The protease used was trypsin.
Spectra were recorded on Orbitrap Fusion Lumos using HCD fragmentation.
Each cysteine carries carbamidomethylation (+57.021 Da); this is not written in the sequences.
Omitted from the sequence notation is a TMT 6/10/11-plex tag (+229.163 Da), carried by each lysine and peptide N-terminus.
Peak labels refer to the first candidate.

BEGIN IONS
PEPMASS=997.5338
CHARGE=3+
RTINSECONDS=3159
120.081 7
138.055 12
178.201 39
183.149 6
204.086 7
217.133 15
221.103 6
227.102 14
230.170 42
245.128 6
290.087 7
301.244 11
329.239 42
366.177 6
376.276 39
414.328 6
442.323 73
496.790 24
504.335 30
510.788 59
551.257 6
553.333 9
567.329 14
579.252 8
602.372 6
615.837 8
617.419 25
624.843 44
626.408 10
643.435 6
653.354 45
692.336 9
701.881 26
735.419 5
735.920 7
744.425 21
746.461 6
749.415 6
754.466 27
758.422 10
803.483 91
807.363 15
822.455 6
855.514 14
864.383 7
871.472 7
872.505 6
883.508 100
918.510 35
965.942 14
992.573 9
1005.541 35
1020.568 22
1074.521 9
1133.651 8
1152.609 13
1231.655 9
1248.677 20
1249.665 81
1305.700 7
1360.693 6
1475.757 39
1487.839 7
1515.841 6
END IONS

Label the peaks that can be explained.
376.28: y1; 504.34: y2; 617.42: y3; 746.46: y4; 803.48: y5; 918.51: y6; 1005.54: y7; 1152.61: y8; 1249.67: y9; 1475.76: y11; 329.24: b1; 442.32: b2; 626.41: b4; 754.47: b5; 883.51: b6; 1020.57: b7; 510.79: b7(2+); 1133.65: b8; 567.33: b8(2+); 1248.68: b9; 624.84: b9(2+); 1305.70: b10; 653.35: b10(2+); 701.88: b11(2+); 1515.84: b12; 758.42: b12(2+); 871.47: b14(2+); 1360.69: y10-H2O; 1231.66: b9-NH3; 615.84: b9-H2O(2+); 749.42: b12-H2O(2+); 301.24: a1; 414.33: a2; 855.51: a6; 992.57: a7; 1487.84: a12; 217.13: internal-PF-CO; 227.10: internal-PE; 245.13: internal-PF; 366.18: internal-HLD; 579.25: internal-PSQEH; 692.34: internal-PSQEHL; 120.08: imm(F); 230.17: cleaved tag

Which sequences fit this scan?
#1 VIPSQEHLDGPLPEPFSN[Deamidated]GEIQK 99%

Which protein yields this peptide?
Na(+)/H(+) exchange regulatory cofactor NHE-RF1 (Nherf1, P70441), residues 239 to 261.

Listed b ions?
b1, b2, b4, b5, b6, b7, b8, b9, b10, b11, b12 and b14.

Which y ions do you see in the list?
y1, y2, y3, y4, y5, y6, y7, y8, y9 and y11.

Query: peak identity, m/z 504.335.
The peak at m/z 504.335 is the ion y2, which here means the last 2 residues (QK), charge 1+.